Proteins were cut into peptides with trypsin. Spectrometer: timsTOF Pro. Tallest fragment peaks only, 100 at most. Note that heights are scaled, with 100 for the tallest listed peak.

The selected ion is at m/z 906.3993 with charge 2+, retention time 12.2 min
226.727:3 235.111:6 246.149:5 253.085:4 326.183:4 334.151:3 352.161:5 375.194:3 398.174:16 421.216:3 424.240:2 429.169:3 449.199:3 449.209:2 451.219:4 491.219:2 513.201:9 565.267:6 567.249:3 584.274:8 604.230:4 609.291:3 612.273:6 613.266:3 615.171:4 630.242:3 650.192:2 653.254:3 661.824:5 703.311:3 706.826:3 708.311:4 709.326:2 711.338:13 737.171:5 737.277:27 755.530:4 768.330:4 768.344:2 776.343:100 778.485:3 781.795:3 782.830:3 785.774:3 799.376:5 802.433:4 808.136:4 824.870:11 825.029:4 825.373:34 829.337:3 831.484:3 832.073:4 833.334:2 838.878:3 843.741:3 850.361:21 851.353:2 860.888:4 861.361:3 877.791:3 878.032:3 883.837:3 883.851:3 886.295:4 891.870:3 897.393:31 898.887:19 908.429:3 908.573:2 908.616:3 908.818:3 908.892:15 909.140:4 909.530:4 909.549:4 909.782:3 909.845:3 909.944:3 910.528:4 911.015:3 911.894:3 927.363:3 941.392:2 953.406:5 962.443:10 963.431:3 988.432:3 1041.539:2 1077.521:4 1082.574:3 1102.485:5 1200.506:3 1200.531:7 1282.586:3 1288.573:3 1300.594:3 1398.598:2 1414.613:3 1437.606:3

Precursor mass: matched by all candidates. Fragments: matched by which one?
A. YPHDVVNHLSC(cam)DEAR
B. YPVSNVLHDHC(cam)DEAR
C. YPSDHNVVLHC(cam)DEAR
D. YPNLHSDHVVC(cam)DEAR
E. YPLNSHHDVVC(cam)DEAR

A, peptide YPHDVVNHLSC(cam)DEAR. Counting the matched b and y ions gives 14 for A, 4 for B, 4 for C, 4 for D and 5 for E.

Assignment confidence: very strong
What each peak is:
776.34,y13++
825.37,b7
897.39,precursor-H2O++
737.28,y6
850.36,y7
398.17,b3
711.34,b6
824.87,y14++
962.44,b8
513.20,b4
584.27,a5
1200.53,y10
612.27,b5
246.15,y2
1282.59,y11-NH3
375.19,y3
1414.61,y12
1437.61,b12
833.33,y7-NH3
449.21,int PHDV